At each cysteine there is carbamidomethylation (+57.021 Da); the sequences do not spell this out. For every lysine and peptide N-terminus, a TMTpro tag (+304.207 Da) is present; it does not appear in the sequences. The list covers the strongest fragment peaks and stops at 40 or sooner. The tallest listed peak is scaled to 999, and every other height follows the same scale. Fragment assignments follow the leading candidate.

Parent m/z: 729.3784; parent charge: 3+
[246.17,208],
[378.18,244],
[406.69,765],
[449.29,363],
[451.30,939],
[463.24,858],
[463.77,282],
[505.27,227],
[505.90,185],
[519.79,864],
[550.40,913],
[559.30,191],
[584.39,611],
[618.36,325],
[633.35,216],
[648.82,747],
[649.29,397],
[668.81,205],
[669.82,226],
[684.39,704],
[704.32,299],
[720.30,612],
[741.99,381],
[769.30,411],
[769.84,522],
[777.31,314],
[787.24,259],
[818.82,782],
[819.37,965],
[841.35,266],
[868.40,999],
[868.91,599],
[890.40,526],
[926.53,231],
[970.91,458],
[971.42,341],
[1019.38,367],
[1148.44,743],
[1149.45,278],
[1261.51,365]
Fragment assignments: y8 819.37 | b7²⁺ 519.79 | b6²⁺ 463.24 | b5²⁺ 406.69 | b9²⁺ 648.82 | y11 1148.44 | b10²⁺ 684.39 | b8²⁺ 584.39 | y9 890.40 | b16²⁺ 970.91 | b11²⁺ 741.99 | y10 1019.38 | y12 1261.51 | b3 618.36 | b12²⁺ 777.31 | y7 704.32 | y11 iso1 1149.45 | b13²⁺ 841.35 | b4²⁺ 378.18 | y5 505.27 | y6 633.35 | y2 246.17
Candidate: LAEHGLIEEADAQSGDAR
Reliability: fairly high
Other possibilities: n/a
Modifications: only the fixed ones
Chemical formula: C85[13C]7H149N25[15N]2O34
Calculated monoisotopic mass: 2185.0936 Da
From protein: Transcriptional regulator, ArsR family (KY5_2024c, A0A291Q606)
Position in protein: 65-82

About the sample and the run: Species: Streptomyces formicae. Cleavage enzyme: trypsin. Fragmentation by CID; spectra measured on Orbitrap Eclipse. Fragment tolerance: 0.5 m/z.